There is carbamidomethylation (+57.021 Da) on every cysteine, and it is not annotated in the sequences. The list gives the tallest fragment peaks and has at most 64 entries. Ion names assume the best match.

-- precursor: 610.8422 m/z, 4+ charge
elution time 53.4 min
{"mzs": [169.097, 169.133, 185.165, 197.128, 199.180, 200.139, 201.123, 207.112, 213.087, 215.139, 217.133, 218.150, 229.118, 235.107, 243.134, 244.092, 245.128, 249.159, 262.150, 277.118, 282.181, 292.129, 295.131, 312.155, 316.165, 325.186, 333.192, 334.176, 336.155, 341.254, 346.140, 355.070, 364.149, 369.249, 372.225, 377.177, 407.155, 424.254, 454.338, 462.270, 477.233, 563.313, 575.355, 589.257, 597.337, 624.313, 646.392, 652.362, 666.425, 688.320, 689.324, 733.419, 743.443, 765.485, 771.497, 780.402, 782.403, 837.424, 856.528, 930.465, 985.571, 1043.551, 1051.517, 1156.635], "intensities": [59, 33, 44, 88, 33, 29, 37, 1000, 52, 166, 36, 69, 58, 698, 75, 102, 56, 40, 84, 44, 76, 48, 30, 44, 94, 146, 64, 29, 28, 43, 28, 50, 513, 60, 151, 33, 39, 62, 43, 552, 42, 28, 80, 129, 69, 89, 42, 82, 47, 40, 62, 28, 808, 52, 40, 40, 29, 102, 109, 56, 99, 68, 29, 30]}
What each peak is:
689.324  y5
930.465  y7 +LQ
1043.551  y8 +L
1156.635  y9 +I
341.254  b3 +LKV
454.338  b4 +L
765.485  b7 +PDV
Best match: LKVLPDVLDQYILLQHEFEK
Estimated confidence: probable, 90%
Modified residues: none
Formula: C115H182N26O32
Intensity explained: 5%
Bonds covered: 7 of 19
Protein: ATP synthase subunit delta (atpH, B6EHU0)
Location: 86-105
Taxon: Aliivibrio salmonicida
Observed mass: 2439.340 Da
Stretches of unproven order: L1-V3, P5-V7, L8-Y11, L14-Q15, H16-K20
Another precursor seems to contribute: SFELPALPFAK, charge 2, m/z 610.34; its peaks: y2 218.150, b2 235.107, b3 364.149, y4 462.270, b4 477.233, y5 575.355, y6 646.392, y7 743.443, y8 856.528, y9 985.571

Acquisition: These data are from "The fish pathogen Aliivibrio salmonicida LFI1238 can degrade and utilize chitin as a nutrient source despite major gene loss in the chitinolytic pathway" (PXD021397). The biological source of the sample is Aliivibrio salmonicida LFI1238. Sample details: strain: LFI1238; medium: minimal medium with 1% beta-chitin as sole carbon source; time: mid-exponential phase. Protease: trypsin. Instrument used: Q Exactive. Fragmentation used: HCD.